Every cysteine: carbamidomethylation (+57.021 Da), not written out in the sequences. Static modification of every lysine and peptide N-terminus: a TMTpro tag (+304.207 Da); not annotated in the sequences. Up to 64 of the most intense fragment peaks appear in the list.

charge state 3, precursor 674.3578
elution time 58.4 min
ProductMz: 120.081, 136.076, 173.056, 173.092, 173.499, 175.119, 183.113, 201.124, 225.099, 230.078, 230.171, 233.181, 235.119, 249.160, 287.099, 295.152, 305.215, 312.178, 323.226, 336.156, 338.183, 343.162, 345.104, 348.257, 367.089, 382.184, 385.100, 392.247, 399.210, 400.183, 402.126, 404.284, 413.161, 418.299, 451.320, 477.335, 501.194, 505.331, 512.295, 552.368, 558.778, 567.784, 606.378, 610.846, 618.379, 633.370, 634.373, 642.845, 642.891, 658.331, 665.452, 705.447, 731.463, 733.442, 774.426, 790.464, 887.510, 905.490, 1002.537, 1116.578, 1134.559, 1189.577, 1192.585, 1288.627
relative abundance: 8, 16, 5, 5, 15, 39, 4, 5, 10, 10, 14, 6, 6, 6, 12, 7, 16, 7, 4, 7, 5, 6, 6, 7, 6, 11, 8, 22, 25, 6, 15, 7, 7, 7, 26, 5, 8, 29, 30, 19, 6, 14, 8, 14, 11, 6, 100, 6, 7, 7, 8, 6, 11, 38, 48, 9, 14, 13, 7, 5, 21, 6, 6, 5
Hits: {"SLEVGDNDLVYISHR": "almost certain, 99%"}
Formula: C82[13C]7H142N22[15N]2O29; Calculated monoisotopic mass: 2020.0550 Da; Precursor error: -1.7 ppm; Matched intensity: 68%; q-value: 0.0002; Neutral mass: 2020.052 Da; Residues the ladder does not order: none
Fragment matches:
* 634.373 = b3
* 774.426 = y6
* 175.119 = y1
* 733.442 = b4
* 512.295 = y4
* 505.331 = b2
* 399.210 = y3
* 392.247 = b1
* 1134.559 = b8
* 305.215 = tag ion
* 136.076 = immonium Y
* 402.126 = int. GDND
* 887.510 = y7
* 905.490 = b6
* 287.099 = int. GDN
* 382.184 = y3-NH3
* 230.078 = int. DN
* 225.099 = int. SH
* 790.464 = b5
* 606.378 = a3
* 1002.537 = y8
* 312.178 = y2
* 658.331 = y5-NH3
* 295.152 = y2-NH3
* 345.104 = int. DND
* 705.447 = a4
* 343.162 = int. NDL
* 1288.627 = y11
* 201.124 = int. IS
* 338.183 = y5²⁺
* 477.335 = a2
* 173.056 = int. GD
* 1116.578 = y9
* 183.113 = int. IS-H2O

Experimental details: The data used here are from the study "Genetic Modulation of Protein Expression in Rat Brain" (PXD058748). The origin of the sample is Rattus norvegicus. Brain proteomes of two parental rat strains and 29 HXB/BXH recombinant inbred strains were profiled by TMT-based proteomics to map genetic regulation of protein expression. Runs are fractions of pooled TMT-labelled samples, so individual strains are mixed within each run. Recorded for this sample: material: whole brain. Digestion of the proteins employed trypsin. Instrument: Orbitrap Fusion (fragmentation by HCD).